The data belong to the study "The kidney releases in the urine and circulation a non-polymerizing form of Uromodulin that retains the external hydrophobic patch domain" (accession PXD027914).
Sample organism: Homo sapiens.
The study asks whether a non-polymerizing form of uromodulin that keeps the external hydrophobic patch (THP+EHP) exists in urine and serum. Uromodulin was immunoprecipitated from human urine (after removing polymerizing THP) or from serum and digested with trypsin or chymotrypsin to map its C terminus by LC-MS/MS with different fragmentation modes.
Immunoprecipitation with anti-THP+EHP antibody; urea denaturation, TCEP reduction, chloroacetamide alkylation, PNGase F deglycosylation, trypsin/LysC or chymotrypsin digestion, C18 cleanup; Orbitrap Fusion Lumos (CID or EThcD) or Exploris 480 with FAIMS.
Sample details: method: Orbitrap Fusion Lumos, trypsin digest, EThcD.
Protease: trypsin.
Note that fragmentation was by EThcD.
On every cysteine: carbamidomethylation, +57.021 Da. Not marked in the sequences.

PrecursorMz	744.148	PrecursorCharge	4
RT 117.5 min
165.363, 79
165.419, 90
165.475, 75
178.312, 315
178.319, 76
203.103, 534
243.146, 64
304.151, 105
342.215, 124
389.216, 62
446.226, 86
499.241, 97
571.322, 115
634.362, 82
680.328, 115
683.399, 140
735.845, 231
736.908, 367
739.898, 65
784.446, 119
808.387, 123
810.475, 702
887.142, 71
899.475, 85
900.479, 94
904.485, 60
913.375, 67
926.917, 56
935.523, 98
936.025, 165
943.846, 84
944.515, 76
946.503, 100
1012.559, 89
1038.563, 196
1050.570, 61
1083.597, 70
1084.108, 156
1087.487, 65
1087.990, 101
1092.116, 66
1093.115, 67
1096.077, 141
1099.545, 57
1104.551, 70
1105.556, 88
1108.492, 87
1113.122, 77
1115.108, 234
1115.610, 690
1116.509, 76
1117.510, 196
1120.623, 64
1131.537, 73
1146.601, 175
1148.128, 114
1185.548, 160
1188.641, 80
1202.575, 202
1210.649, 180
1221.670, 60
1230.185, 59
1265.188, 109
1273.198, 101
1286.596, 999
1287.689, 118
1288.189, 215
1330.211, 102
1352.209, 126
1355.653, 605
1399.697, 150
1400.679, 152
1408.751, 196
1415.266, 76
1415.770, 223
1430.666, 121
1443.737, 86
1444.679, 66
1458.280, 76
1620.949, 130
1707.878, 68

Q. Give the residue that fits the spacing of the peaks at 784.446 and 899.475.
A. The observed gap, 115.029, agrees with the residue mass of aspartate (D), 115.027.

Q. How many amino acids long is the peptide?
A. Length: 28 residues.

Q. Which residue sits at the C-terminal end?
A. R, that is, arginine.

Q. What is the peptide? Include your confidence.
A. EAVESFAGSPLSYRPVAIALDTKGPEIR (99%)

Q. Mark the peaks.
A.
| m/z | ion |
|---|---|
| 571.322 | y5 |
| 1092.116 | y20(2+) |
| 1120.623 | y21(2+) |
| 1273.198 | y24(2+) |
| 683.399 | z6 |
| 784.446 | z7 |
| 899.475 | z8 |
| 1012.559 | z9 |
| 1083.597 | z10 |
| 634.362 | z12(2+) |
| 810.475 | z15(2+) |
| 935.523 | z17(2+) |
| 1084.108 | z20(2+) |
| 1148.128 | z22(2+) |
| 1221.670 | z23(2+) |
| 1265.188 | z24(2+) |
| 446.226 | c4 |
| 680.328 | c6 |
| 808.387 | c8 |
| 1105.556 | c11 |
| 1355.653 | c13 |
| 1707.878 | c16 |
| 946.503 | c18(2+) |
| 1038.563 | c20(2+) |
| 1096.077 | c21(2+) |
| 1146.601 | c22(2+) |
| 1210.649 | c23(2+) |
| 1287.689 | c25(2+) |
| 1352.209 | c26(2+) |
| 1408.751 | c27(2+) |
| 900.479 | z8+H |
| 1620.949 | z15+H |
| 1104.551 | c11-H |
| 739.898 | precursor-NH3(4+) |
| 936.025 | z17(2+) isotope |
| 1288.189 | c25(2+) isotope |

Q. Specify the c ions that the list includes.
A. c4, c6, c8, c11, c13, c16, c18, c20, c21, c22, c23, c25, c26 and c27.